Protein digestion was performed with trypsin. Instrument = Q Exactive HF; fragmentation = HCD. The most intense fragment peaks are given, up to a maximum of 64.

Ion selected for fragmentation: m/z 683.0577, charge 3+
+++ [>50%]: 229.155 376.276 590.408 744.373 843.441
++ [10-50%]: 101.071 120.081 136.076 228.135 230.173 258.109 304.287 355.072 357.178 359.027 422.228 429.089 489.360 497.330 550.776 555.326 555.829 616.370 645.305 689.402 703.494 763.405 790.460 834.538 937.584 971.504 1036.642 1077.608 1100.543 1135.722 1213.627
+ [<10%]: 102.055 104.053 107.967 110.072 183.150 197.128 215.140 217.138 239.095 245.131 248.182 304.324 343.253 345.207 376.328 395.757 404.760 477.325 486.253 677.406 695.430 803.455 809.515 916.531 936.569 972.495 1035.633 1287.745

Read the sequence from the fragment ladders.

Precursor m/z = 683.0577, charge = 3+, neutral mass = 2046.151 Da.

y series from the C-terminal end, starting value H2O + H+ (19.018):
y1 376.276: +357.258 = K(+229.16)
y2 489.360: +113.084 = L/I
y3 590.408: +101.048 = T
y4 703.494: +113.086 = L/I
y5 834.538: +131.044 = M
Going from the last y ion to the whole peptide (MH+): 1212.62 = residues left unassigned

b ions: N-terminus first, starting mass one proton (1.007):
b? 645.305: +644.298 = residues left unassigned
b? 744.373: +99.068 = V
b? 843.441: +99.068 = V
b? 971.504: +128.063 = Q
b? 1100.543: +129.039 = E
b? 1213.627: +113.084 = L/I

Sequence with mass gaps: <gap 644.298>VVQELMLTLK(+229.16). Any L could be I.

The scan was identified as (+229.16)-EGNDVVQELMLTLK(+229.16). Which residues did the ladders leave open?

(+229.16)-EGND weighs 644.297, for the gap of 644.298.
Total: 2046.144 Da calculated, 2046.151 Da from the precursor.

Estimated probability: 99%
Identified fragments:
| m/z | ion |
|---|---|
| 101.071 | immonium Q |
| 102.055 | immonium E |
| 104.053 | immonium M |
| 197.128 | int LT-18 |
| 215.140 | int LT |
| 217.138 | int LM-28 |
| 228.135 | int VQ |
| 245.131 | int LM |
| 258.109 | int QE |
| 357.178 | int VQE |
| 376.276 | y1 |
| 489.360 | y2 |
| 590.408 | y3 |
| 645.305 | b4 |
| 703.494 | y4 |
| 744.373 | b5 |
| 834.538 | y5 |
| 843.441 | b6 |
| 971.504 | b7 |
| 1100.543 | b8 |
| 1213.627 | b9 |